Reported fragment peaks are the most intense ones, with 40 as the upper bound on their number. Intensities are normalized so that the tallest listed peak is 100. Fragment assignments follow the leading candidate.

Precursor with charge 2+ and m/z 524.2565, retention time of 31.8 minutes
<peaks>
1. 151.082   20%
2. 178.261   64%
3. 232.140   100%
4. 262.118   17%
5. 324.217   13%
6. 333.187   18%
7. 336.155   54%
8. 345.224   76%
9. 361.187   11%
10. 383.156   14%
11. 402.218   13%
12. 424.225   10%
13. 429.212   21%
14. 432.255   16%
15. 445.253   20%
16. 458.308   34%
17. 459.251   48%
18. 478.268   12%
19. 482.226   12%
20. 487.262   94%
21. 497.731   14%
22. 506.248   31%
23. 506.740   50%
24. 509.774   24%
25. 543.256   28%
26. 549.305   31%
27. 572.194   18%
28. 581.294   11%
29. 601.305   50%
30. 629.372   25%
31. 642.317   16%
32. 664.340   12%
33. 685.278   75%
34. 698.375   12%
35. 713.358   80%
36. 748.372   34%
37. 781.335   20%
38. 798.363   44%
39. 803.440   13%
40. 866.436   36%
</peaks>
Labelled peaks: y2 = 232.140, y3 = 345.224, y4 = 458.308, y6 = 629.372, y8 = 803.440, y8(2+) = 402.218, b6-H2O = 572.194, b7-H2O = 685.278, b8-H2O = 798.363
Matches:
* EDSSGNLLGR - 0.99
Calculated monoisotopic mass: 1046.4993 Da
Bonds covered: 5 of 9
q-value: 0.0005
Protein match: Cellular tumor antigen p53 (TP53, P04637)
Organism: Homo sapiens
Observed mass: 1046.498 Da
Order not fixed by the main ion series: E1-D2, G5-N6, G9-R10

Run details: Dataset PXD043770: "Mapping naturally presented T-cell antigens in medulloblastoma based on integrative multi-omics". The sample under study is from Homo sapiens. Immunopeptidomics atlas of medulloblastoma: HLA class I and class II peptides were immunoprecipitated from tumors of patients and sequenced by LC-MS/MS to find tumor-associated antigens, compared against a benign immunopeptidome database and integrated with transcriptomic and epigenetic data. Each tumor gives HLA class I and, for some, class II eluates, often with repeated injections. Sample conditions: material: brain tumor tissue; clinical group: medulloblastoma; extract: HLA class I immunoprecipitation (W6/32). The peptides were analyzed without enzymatic digestion. Spectra from Orbitrap Fusion Lumos, fragmentation method CID.